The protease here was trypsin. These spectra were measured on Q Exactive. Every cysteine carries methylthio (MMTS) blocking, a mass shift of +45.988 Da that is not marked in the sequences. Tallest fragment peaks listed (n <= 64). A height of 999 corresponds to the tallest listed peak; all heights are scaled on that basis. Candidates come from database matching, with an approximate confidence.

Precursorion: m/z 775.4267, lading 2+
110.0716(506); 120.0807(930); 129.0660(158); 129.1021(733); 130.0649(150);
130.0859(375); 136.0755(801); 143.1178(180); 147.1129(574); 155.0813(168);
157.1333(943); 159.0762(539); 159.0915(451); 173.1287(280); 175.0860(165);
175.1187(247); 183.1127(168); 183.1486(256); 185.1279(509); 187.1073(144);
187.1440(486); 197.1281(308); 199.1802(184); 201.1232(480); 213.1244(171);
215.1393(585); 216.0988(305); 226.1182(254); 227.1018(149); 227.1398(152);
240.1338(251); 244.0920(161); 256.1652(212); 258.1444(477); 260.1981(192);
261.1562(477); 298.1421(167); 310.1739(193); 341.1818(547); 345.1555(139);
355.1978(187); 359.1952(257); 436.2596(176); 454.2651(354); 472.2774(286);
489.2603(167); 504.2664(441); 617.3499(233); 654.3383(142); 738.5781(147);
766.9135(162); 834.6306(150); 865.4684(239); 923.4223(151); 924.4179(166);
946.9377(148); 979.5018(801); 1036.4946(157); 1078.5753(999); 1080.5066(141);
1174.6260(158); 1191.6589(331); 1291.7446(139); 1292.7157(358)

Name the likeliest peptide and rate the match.
TGVTLVNTFIDELK (99%)

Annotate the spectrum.
imm. F: 120.0807
y1-H2O: 129.1021
y1-NH3: 130.0859
y1: 147.1129
b2: 159.0762
internal VT-CO: 173.1287
internal VT-H2O: 183.1127
internal TL-CO: 187.1440
internal TL-H2O: 197.1281
internal VT: 201.1232
internal TL: 215.1393
internal NT: 216.0988
b3-H2O: 240.1338
b3: 258.1444
y2: 260.1981
b4-H2O: 341.1818
b4: 359.1952
b5-H2O: 454.2651
b5: 472.2774
y4: 504.2664
y5: 617.3499
precursor-NH3 2+: 766.9135
y7: 865.4684
y8: 979.5018
y9: 1078.5753
y10-NH3: 1174.6260
y10: 1191.6589
y11: 1292.7157

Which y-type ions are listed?
y1, y2, y4, y5, y7, y8, y9, y10 and y11.

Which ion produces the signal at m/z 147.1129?
Identity of m/z 147.1129: y1 - the last residue (K), charge 1+.

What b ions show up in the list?
b2, b3, b4 and b5.